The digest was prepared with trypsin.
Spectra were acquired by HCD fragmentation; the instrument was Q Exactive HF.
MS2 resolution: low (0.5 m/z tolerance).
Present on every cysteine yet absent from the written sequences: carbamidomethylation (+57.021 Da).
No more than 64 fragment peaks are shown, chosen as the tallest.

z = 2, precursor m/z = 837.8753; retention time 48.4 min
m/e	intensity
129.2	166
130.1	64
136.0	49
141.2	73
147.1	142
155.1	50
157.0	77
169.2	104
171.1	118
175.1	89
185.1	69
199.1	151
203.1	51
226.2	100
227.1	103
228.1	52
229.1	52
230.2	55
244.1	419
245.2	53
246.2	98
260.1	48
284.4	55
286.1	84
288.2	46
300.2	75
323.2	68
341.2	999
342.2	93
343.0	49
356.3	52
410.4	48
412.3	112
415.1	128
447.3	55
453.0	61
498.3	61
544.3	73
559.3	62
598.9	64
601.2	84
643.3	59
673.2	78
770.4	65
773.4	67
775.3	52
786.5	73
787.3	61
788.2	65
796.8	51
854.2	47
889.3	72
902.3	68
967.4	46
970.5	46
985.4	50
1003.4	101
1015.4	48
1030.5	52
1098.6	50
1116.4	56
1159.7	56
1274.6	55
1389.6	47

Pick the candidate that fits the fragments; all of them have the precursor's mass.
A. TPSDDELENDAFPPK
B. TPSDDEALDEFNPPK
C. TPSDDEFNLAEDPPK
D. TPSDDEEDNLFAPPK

Select D (TPSDDEEDNLFAPPK). A count of matched b and y ions gives 13 for A, 10 for B, 10 for C and 16 for D.

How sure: 99%
Assigned peaks: 341.2 [y3]; 244.1 [y2]; 129.2 [y1-H2O]; 199.1 [b2]; 147.1 [y1]; 171.1 [a2]; 412.3 [y4]; 227.1 [y2-NH3]; 1003.4 [b9]; 226.2 [y2-H2O]; 286.1 [b3]; 786.5 [y7]; 889.3 [b8]; 323.2 [y3-H2O]; 559.3 [y5]; 498.3 [b5-H2O]; 1159.7 [y10]; 1116.4 [b10]; 1274.6 [y11]; 1030.5 [y9]; 985.4 [b9-H2O]; 1098.6 [b10-H2O]; 1389.6 [y12]